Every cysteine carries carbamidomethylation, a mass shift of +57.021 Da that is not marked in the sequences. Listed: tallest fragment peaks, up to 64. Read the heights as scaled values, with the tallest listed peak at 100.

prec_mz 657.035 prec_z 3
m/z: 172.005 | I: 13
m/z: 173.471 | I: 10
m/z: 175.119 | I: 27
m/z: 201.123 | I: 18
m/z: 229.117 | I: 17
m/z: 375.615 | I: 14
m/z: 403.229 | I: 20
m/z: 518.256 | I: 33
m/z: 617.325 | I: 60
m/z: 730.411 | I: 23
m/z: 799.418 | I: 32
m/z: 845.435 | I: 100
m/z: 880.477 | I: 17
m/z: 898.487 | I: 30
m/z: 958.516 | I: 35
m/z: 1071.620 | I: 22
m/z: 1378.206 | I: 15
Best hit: VTIEDALGVLIDIVDIDR, probability 0.99
Molecular formula: C87H149N21O30 | Matched intensity: 85% | Bonds covered: 10 of 17 | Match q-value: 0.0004
Assigned peaks: 845.435 [y7]; 617.325 [y5]; 958.516 [y8]; 518.256 [y4]; 799.418 [b8]; 898.487 [b9]; 175.119 [y1]; 730.411 [y6]; 403.229 [y3]; 201.123 [b2]; 229.117 [internal ID]; 880.477 [b9-H2O]

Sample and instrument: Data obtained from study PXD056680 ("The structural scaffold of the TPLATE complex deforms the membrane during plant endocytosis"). The sample was sourced from Arabidopsis thaliana. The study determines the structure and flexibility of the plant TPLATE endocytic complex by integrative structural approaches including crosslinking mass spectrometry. The protease used was trypsin.